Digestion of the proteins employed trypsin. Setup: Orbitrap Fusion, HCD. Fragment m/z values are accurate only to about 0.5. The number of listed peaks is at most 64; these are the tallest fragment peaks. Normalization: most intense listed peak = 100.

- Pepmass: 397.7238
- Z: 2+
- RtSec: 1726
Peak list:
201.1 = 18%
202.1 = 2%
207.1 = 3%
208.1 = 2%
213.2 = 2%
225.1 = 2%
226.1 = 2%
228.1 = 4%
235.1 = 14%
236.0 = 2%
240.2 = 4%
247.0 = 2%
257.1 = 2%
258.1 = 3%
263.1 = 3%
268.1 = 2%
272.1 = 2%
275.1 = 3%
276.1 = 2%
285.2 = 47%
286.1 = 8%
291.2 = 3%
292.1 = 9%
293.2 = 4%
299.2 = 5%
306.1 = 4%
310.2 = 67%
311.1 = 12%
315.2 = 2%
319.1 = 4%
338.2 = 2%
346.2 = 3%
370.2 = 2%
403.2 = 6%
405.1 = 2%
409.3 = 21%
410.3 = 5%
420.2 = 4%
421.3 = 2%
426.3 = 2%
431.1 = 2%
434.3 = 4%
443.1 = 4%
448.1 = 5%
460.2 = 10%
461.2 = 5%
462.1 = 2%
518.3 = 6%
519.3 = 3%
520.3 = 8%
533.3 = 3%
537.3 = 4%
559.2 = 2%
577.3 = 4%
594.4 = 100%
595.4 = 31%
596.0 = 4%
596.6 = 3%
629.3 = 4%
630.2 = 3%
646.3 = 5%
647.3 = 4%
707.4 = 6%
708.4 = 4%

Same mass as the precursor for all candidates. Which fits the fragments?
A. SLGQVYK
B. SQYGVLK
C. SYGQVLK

Candidate A. Matched b and y ions per candidate: 7 for A, 1 for B and 1 for C.

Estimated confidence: 99%
Marked peaks: 594.4 -> y5+, 310.2 -> y2+, 595.4 -> y5+ isotope, 409.3 -> y3+, 201.1 -> b2+, 292.1 -> y2-H2O+, 520.3 -> y4-NH3+, 707.4 -> y6+, 410.3 -> y3+ isotope, 240.2 -> b3-H2O+, 577.3 -> y5-NH3+, 537.3 -> y4+, 258.1 -> b3+